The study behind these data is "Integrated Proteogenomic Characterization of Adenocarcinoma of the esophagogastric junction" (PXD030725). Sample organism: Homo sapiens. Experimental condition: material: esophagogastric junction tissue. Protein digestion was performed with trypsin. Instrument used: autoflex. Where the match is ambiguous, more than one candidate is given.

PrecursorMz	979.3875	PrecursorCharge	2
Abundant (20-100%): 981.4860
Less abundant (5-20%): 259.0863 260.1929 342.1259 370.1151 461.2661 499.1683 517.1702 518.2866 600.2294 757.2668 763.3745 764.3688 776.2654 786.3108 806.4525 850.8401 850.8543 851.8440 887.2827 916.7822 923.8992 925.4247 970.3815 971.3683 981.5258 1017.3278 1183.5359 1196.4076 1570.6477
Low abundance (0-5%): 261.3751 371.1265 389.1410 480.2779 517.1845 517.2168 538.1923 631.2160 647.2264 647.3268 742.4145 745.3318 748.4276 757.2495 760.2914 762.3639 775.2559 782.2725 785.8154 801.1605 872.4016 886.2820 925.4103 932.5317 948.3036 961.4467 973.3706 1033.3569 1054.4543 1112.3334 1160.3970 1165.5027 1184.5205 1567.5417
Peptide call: EEEEEEEEYDEGSNLK (confident)
Molecular formula: C79H116N18O40 | Calculated mass: 1956.7596 Da | Error: +0.4 ppm | Intensity explained: 31% | Bonds covered: 11 of 15 | Source protein: Malectin (MLEC, Q14165) | Protein positions: 231-246 | Taxon: Homo sapiens | Measured neutral mass: 1956.760 Da | Residues the ladder does not order: S13-N14, L15-K16
Matched peaks: b2 = 259.0863 | y2 = 260.1929 | b3-H2O = 370.1151 | y4 = 461.2661 | b4-H2O = 499.1683 | internal EEEE = 517.1702 | b4 = 517.1845 | y5 = 518.2866 | y6 = 647.3268 | y7-NH3 = 745.3318 | b6-H2O = 757.2495 | y7 = 762.3639 | b6 = 775.2559 | y13²⁺ = 785.8154 | y13²⁺ isotope = 786.3108 | b7-H2O = 886.2820 | y8 = 925.4247 | precursor-H2O²⁺ = 970.3815 | b8 = 1033.3569 | y9 = 1054.4543 | y10-H2O = 1165.5027 | b9 = 1196.4076 | y13 = 1570.6477